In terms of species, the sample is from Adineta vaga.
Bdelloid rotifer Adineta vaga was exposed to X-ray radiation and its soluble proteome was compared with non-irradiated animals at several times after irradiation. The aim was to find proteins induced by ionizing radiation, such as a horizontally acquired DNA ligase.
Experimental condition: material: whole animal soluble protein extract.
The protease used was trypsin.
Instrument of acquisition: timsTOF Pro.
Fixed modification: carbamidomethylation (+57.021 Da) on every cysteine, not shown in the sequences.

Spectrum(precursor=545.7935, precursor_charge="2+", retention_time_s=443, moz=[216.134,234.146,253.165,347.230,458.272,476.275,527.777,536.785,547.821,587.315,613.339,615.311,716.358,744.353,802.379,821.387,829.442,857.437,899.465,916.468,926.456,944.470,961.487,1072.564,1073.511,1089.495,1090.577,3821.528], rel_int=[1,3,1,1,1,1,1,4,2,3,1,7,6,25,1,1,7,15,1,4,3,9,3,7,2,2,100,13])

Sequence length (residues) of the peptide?
Length: 9 residues.

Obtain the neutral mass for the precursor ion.
That works out to 1089.572 Da: (m/z − 1.00728) × 2.

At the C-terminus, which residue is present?
Residue: lysine (K).

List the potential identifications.
1) LRESEELSK - confident

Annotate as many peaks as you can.
precursor+: 1090.58
b6+: 744.35
b7+: 857.44
b8+: 944.47
a7+: 829.44
b5+: 615.31
a6+: 716.36
precursor-H2O++: 536.79
a5+: 587.32
y2+: 234.15
b8-H2O+: 926.46
y3+: 347.23
y2-H2O+: 216.13
y4+: 476.28
b2-NH3+: 253.17
y7+: 821.39